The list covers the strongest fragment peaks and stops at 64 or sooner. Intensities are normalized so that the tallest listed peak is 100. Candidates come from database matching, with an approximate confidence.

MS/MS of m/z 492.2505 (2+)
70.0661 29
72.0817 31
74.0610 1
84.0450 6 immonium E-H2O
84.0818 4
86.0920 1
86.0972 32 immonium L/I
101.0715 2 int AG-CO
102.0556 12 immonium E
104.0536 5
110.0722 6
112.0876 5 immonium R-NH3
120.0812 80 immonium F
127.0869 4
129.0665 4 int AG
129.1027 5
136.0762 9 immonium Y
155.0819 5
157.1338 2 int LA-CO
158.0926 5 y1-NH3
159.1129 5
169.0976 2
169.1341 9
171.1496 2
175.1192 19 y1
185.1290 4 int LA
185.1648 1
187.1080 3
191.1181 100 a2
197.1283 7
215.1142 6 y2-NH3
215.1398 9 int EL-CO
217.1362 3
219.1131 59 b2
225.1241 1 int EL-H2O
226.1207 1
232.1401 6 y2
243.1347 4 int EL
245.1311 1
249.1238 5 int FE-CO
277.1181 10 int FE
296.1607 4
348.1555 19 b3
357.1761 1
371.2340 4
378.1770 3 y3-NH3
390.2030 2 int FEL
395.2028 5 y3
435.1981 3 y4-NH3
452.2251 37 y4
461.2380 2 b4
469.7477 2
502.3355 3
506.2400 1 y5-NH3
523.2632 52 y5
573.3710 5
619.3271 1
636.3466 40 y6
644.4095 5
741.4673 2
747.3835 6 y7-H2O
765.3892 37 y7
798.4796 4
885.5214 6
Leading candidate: AFELAGYGR (prob. 99%)
Mods: none; Calculated monoisotopic mass: 982.4872 Da; Precursor mass error: -0.8 ppm; Intensity explained: 78%; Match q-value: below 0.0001; Protein: Aspartate--tRNA(Asp/Asn) ligase (aspS, A1B431); Order not fixed by the main ion series: A1-F2

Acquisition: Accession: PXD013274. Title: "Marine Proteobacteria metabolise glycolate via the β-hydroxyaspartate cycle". Biological source: Paracoccus denitrificans PD1222. Sample conditions: strain: PD1222; material: cells; time: mid-exponential phase; extract: SDS lysate, tryptic peptides (SP3). Enzymatic digestion was performed using trypsin. The instrument in this experiment was Q Exactive.